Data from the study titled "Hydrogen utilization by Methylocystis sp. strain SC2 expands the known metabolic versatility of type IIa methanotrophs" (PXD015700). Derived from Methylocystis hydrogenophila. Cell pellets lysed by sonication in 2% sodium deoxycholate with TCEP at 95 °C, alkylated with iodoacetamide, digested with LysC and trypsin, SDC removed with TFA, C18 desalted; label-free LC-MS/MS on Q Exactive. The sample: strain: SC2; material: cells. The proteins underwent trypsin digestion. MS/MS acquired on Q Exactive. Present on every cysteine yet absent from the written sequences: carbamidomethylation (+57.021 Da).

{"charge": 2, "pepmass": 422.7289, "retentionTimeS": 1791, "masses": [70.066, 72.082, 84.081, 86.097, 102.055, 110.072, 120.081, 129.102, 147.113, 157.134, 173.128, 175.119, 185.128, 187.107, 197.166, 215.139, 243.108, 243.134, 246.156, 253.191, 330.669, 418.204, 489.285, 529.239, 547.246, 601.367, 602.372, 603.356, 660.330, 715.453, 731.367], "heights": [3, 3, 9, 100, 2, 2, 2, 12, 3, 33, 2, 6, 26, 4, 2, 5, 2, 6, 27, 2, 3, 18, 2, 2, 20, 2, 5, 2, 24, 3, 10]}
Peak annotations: 175.119 (y1 +R) | 246.156 (y2 +A) | 418.204 (y4 +GD) | 547.246 (y5 +E) | 660.330 (y6 +L) | 330.669 (y6++) | 731.367 (y7 +A) | 185.128 (b2 +LA) | 529.239 (y5-H2O) | 157.134 (a2) | 215.139 (int(LE-CO)) | 243.134 (int(LE)) | 86.097 (Imm-L/I) | 102.055 (Imm-E)
Peptide: LALEGDAR
Estimated confidence: near certain
Monoisotopic mass: 843.4450 Da | Error: -2.1 ppm | Explained intensity: 82% | Bonds covered: 6 of 7 | Protein: tRNA N6-adenosine threonylcarbamoyltransferase (tsaD, A0ABX6EF73) | Location: 190-197 | Precursor neutral mass: 843.443 Da